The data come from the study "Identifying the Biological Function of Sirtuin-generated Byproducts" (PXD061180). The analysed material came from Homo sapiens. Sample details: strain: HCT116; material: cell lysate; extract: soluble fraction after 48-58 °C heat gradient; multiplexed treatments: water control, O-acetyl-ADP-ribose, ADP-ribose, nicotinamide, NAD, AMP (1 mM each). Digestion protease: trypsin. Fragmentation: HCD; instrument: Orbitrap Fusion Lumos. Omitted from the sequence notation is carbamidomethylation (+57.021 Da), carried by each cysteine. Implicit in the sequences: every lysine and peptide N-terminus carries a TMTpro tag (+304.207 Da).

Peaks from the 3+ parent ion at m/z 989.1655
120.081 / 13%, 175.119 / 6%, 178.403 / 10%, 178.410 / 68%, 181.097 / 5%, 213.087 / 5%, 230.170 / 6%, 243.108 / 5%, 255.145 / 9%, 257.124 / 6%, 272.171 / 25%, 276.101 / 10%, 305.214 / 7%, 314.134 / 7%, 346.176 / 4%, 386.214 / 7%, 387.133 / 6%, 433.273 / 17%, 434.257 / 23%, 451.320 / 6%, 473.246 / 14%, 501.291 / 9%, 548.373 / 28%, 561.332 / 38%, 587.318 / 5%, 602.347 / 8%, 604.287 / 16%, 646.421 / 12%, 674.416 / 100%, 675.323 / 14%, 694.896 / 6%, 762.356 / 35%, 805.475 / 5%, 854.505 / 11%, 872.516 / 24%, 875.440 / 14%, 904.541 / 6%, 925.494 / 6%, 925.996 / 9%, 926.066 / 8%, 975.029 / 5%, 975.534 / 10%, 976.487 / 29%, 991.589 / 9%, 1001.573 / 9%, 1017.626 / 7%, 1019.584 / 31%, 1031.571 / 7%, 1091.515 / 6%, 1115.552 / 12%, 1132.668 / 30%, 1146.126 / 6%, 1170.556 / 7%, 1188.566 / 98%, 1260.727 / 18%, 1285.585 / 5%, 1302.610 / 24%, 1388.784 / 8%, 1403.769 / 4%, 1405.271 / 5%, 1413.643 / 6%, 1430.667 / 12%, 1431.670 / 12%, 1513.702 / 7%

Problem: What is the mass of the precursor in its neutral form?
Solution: 2964.475 Da, calculated as (m/z − 1.00728) × 3.

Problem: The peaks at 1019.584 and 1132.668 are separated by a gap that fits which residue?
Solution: The two peaks differ by 113.084; this matches leucine or isoleucine (L/I), residue mass 113.084.

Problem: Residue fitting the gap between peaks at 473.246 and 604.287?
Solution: Subtraction gives 131.041, which matches the residue mass of methionine (M) (131.040).

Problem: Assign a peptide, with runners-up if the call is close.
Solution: QQLPTFLQQM(ox)QNPDTLSAMSNPR, probability 0.99

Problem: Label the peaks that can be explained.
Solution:
- F immonium, 120.081
- y1, 175.119
- internal PD, 213.087
- internal QN, 243.108
- y2-17, 255.145
- internal QQ, 257.124
- y2, 272.171
- internal QM(ox), 276.101
- tag ion, 305.214
- internal PDT, 314.134
- internal PTF, 346.176
- y3, 386.214
- b1, 433.273
- y4, 473.246
- b2, 561.332
- internal PTFLQ, 587.318
- y5, 604.287
- a3, 646.421
- b3, 674.416
- y6, 675.323
- y7, 762.356
- b5-18, 854.505
- b5, 872.516
- y8, 875.440
- y9, 976.487
- a6, 991.589
- b6-18, 1001.573
- b6, 1019.584
- y10, 1091.515
- b7, 1132.668
- y11-18, 1170.556
- y11, 1188.566
- b8, 1260.727
- y12-17, 1285.585
- y12, 1302.610
- b9, 1388.784
- y13-17, 1413.643
- y13, 1430.667
- y13 isotope, 1431.670
- y14-64, 1513.702

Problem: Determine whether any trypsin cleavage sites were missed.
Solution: Zero missed sites.

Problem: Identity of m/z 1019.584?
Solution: Peak m/z 1019.584 -> b6: the first 6 residues (QQLPTF), charge 1+.

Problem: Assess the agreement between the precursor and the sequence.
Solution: Calculated m/z 989.1659 implies an error of -0.4 ppm.